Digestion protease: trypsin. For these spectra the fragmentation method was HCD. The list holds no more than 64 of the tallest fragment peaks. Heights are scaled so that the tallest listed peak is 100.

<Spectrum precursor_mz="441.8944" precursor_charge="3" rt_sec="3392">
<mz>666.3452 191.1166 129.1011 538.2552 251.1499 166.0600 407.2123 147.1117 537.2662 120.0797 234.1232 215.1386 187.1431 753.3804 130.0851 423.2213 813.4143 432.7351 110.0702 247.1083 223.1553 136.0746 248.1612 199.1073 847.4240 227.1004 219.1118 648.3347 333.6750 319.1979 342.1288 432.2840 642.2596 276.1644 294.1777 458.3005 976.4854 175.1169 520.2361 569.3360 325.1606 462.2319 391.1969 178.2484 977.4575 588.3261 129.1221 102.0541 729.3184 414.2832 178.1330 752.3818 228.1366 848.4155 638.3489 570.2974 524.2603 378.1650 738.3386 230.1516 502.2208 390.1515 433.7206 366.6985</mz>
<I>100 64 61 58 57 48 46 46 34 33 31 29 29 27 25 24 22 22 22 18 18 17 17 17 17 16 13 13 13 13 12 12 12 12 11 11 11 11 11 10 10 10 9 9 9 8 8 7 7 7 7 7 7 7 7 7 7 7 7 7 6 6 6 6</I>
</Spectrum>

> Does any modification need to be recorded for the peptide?
No, none.

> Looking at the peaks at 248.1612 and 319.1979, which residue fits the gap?
The observed gap, 71.0367, agrees with the residue mass of alanine (A), 71.0371.

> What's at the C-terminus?
K = lysine.

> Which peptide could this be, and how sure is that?
IHPEDYHLATK
Certainty: confident

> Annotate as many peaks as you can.
102.0541 → immonium E
110.0702 → immonium H
129.1011 → y1-H2O
130.0851 → y1-NH3
136.0746 → immonium Y
147.1117 → y1
223.1553 → a2
230.1516 → y2-H2O
248.1612 → y2
251.1499 → b2
276.1644 → y5-H2O^2
319.1979 → y3
342.1288 → int. PED
366.6985 → y6^2
378.1650 → b6^2
432.2840 → y4
537.2662 → y9^2
569.3360 → y5
847.4240 → y7
976.4854 → y8

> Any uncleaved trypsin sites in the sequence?
Missed sites: 0.

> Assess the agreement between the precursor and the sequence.
The deviation from the calculated m/z of 441.8946 is -0.4 ppm.